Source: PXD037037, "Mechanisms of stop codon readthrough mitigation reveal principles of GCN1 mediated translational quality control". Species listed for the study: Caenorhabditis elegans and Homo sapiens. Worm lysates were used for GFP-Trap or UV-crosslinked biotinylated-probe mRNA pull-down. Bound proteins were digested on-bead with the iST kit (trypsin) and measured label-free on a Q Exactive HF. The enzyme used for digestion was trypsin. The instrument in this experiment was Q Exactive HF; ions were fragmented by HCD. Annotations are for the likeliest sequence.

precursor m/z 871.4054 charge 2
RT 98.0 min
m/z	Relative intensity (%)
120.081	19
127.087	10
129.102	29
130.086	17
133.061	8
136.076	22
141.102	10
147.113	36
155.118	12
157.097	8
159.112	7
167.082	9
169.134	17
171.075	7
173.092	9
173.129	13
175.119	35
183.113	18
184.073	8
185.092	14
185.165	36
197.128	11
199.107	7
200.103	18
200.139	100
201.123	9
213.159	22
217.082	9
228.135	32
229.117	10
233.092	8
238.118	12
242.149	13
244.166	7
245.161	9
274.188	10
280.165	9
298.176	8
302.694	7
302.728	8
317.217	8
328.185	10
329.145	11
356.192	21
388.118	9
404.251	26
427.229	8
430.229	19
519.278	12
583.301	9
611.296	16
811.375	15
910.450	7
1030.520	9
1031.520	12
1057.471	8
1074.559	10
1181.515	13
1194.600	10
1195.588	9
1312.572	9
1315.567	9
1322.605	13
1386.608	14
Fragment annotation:
147.113	y1 +K
317.217	y3 +GI
404.251	y4 +S
519.278	y5 +D
1057.471	y9
1315.567	y11 +EE
1386.608	y12 +A
228.135	b2 +NI
356.192	b3 +Q
427.229	b4 +A
129.102	y1-H2O
130.086	y1-NH3
200.139	a2
329.145	internal QAE
120.081	imm F
Sequence: NIQAEEM(diox)VEFDSGIK
Estimated probability: 0.85
Mods: dioxidation on M7; Chemical formula: C73H116N18O29S; Calculated mass: 1740.7876 Da; Bonds covered: 8 of 14; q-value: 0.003; From protein: ATP synthase subunit alpha, mitochondrial (atp-1, Q9XXK1); Residues: 74-88; Species: Caenorhabditis elegans; Order taken from the database: N1-I2, M7-F10, G13-I14